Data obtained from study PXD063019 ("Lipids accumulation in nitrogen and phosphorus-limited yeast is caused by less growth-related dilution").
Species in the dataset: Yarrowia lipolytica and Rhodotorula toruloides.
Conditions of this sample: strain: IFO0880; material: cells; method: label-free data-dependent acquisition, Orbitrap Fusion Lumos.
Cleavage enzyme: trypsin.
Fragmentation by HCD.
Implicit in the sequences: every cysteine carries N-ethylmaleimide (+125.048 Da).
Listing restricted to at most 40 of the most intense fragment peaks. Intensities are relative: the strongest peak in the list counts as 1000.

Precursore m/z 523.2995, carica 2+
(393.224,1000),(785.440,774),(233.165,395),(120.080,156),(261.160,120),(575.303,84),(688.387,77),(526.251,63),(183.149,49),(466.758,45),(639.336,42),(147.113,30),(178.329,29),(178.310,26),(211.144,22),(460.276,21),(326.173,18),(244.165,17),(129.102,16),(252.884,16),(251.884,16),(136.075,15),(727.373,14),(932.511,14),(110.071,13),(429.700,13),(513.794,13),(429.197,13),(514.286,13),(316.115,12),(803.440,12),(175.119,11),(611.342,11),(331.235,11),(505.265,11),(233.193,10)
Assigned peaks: y1 +K = 147.113 | y3 +AI = 331.235 | y4 +E = 460.276 | y5 +D = 575.303 | y6 +I = 688.387 | y7 +P = 785.440 | y7²⁺ = 393.224 | y8 +F = 932.511 | y8²⁺ = 466.758 | b2 +LF = 261.160 | y1-H2O = 129.102 | a2 = 233.165 | internal PI-CO = 183.149 | internal PI = 211.144 | internal DEA = 316.115 | internal PID = 326.173 | internal IDEA = 429.197 | internal PIDEA = 526.251 | internal PIDEAI = 639.336 | imm. F = 120.080
Candidates: {"LFPIDEAIK": "99%"}
Error: -1.1 ppm
Intensity explained: 93%
Bonds covered: 7 of 8
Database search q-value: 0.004
Measured neutral mass: 1044.584 Da
Termini: one end was not made by the enzyme